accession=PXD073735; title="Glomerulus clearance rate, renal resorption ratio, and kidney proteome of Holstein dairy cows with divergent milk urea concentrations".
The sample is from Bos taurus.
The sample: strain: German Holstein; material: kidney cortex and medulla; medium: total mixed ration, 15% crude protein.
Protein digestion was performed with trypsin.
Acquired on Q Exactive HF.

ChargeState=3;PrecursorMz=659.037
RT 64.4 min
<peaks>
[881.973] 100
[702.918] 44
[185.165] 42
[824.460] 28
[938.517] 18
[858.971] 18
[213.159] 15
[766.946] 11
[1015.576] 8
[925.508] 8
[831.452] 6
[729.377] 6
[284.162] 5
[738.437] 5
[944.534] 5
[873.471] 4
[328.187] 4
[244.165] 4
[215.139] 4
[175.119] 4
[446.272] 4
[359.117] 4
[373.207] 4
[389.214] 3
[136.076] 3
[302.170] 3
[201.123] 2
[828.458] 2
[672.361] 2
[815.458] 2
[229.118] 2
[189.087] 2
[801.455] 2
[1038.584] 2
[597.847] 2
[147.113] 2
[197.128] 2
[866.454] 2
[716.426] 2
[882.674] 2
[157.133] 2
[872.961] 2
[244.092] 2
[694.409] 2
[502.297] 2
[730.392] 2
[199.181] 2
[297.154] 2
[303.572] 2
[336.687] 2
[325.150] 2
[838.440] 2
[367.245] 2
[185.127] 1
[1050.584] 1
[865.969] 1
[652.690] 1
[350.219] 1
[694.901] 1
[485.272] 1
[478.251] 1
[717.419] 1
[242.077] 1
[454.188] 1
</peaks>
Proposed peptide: VLDS(fo)GAPIRIPVGPETLGR
Confidence: 0.90
Monoisotopic mass: 1974.0898 Da
Explained intensity: 76%
Cleavages seen: 13 of 18
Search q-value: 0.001
Protein: ATP synthase F(1) complex catalytic subunit beta, mitochondrial (ATP5F1B, P00829)
Protein positions: 125-143
Species: Bos taurus
Measured neutral mass: 1974.089 Da
Residues the ladder does not order: P7-I8, V12-G13, P14-E15, T16-G18
Peak labels: y1+ 175.119 | a2+ 185.165 | int(PV) 197.128 | int(LD-CO) 201.123 | b2+ 213.159 | int(TL) 215.139 | int(LD) 229.118 | int(S(fo)GA) 244.092 | b3+ 328.187 | y6++ 336.687 | int(DS(fo)GA) 359.117 | int(PIR) 367.245 | y4+ 446.272 | y11++ 597.847 | y6+ 672.361 | y13-NH3++ 694.409 | y13++ 702.918 | y14++ 738.437 | y15++ 766.946 | y16-H2O++ 815.458 | y16++ 824.460 | y8+ 828.458 | y17-H2O++ 872.961 | y17-NH3++ 873.471 | y17++ 881.973 | y9+ 925.508 | y18++ 938.517 | y10+ 1038.584 | b10+ 1050.584